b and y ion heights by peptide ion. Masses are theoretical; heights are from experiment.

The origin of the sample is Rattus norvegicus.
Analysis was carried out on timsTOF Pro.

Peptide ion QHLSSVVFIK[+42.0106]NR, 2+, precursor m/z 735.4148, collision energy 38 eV
266.125 <944> [b2]
379.209 <582> [b3]
459.267 <999> [y3]
466.241 <670> [b4]
572.352 <143> [y4]
719.420 <977> [y5]
751.410 <637> [b7]
818.488 <714> [y6]
898.478 <801> [b8]
917.557 <527> [y7]
1004.589 <626> [y8]
1091.621 <516> [y9]
1204.705 <527> [y10]

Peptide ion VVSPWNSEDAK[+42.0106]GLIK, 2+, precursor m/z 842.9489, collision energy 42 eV
260.197 <999> [y2]
286.176 <646> [b3]
373.281 <333> [y3]
383.229 <515> [b4]
430.302 <888> [y4]
569.308 <525> [b5]
600.408 <726> [y5]
671.445 <464> [y6]
683.351 <575> [b6]
770.383 <535> [b7]
786.472 <989> [y7]
899.426 <343> [b8]
915.515 <484> [y8]
1002.547 <928> [y9]
1014.453 <646> [b9]
1116.589 <394> [y10]
1255.595 <444> [b11]
1302.669 <676> [y11]
1399.722 <383> [y12]
1486.754 <373> [y13]

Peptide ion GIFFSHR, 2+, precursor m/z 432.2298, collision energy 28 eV
312.178 <179> [y2]
318.181 <210> [b3]
399.210 <181> [y3]
546.278 <999> [y4]
693.347 <702> [y5]

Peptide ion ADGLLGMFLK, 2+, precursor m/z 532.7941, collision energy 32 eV
244.093 <152> [b3]
260.197 <299> [y2]
357.177 <495> [b4]
407.265 <421> [y3]
538.306 <353> [y4]
595.327 <543> [y5]
708.411 <999> [y6]
805.391 <152> [b8]
821.495 <260> [y7]
878.517 <118> [y8]
993.544 <186> [y9]

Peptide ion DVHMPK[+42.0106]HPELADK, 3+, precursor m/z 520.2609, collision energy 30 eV
262.140 <362> [y2]
333.177 <181> [y3]
336.682 <469> [y6^2+]
352.162 <610> [b3]
375.684 <398> [b6^2+]
405.211 <331> [y7^2+]
446.261 <292> [y4]
483.202 <362> [b4]
490.264 <358> [y8^2+]
538.790 <495> [y9^2+]
557.261 <234> [b9^2+]
575.304 <310> [y5]
604.311 <999> [y10^2+]
613.803 <491> [b10^2+]
649.322 <385> [b11^2+]
672.356 <508> [y6]
672.840 <345> [y11^2+]
706.835 <141> [b12^2+]
750.360 <234> [b6]
809.415 <115> [y7]
887.419 <53> [b7]
1076.573 <177> [y9]

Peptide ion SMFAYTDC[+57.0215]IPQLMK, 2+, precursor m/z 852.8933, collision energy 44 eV
366.148 <999> [b3]
437.185 <321> [b4]
519.296 <505> [y4]
616.349 <620> [y5]
701.296 <632> [b6]
889.463 <218> [y7]
1004.490 <781> [y8]
1105.538 <792> [y9]